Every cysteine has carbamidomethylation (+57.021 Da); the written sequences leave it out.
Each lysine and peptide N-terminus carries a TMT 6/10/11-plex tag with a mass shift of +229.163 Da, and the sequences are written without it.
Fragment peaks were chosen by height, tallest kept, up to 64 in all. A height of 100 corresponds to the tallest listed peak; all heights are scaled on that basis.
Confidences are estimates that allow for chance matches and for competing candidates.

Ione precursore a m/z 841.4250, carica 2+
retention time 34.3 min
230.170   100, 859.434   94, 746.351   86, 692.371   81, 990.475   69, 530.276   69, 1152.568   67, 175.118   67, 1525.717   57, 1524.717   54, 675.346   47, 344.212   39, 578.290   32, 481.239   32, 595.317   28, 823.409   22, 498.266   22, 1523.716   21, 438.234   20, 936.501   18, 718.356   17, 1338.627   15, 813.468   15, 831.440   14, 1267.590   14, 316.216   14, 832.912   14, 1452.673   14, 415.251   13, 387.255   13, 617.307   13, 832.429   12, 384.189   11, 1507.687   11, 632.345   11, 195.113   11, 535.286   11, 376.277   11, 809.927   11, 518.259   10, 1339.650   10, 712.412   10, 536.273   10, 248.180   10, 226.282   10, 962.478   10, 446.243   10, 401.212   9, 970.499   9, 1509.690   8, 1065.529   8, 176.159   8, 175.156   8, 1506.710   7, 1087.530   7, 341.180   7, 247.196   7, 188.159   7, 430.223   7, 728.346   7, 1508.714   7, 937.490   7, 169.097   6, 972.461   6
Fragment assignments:
m/z 175.118: y1 +R
m/z 401.212: y3 +PE
m/z 498.266: y4 +P
m/z 595.317: y5 +P
m/z 692.371: y6 +P
m/z 823.409: y7 +M
m/z 936.501: y8 +L
m/z 1065.529: y9 +E
m/z 1152.568: y10 +S
m/z 1267.590: y11 +D
m/z 1338.627: y12 +A
m/z 344.212: b1 +N
m/z 415.251: b2 +A
m/z 530.276: b3 +D
m/z 617.307: b4 +S
m/z 746.351: b5 +E
m/z 859.434: b6 +L
m/z 990.475: b7 +M
m/z 1087.530: b8 +P
m/z 384.189: y3-NH3
m/z 481.239: y4-NH3
m/z 578.290: y5-NH3
m/z 675.346: y6-NH3
m/z 728.346: b5-H2O
m/z 972.461: b7-H2O
m/z 316.216: a1
m/z 387.255: a2
m/z 718.356: a5
m/z 831.440: a6
m/z 962.478: a7
m/z 832.912: parent-NH3++
m/z 195.113: PP internal
m/z 518.259: PPPPE internal
m/z 230.170: tag ion
Candidate: NADSELMPPPPER
Estimated confidence: 99%
Modifications: only the fixed ones
Monoisotopic mass: 1680.8344 Da
Mass error: +0.6 ppm
Share of listed intensity explained: 73%
From protein: Telomerase Cajal body protein 1 (WRAP53, Q9BUR4)
Position in protein: 35-47
Protein's organism: Homo sapiens

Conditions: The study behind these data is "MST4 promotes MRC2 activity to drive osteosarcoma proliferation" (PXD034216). Sample: Homo sapiens. Cell pellets lysed in SDT buffer, FASP trypsin digestion, TMT 6-plex labelling, high-pH reverse-phase fractionation, nanoLC C18 separation, Orbitrap data-dependent top10 HCD acquisition in positive mode. Sample details: strain: SaOS-2; material: osteosarcoma cells; tmt mix: MST4 overexpression and empty vector control, three replicates each. Proteins were cut into peptides with trypsin. For these measurements the instrument was Orbitrap Fusion and fragmentation was done by HCD.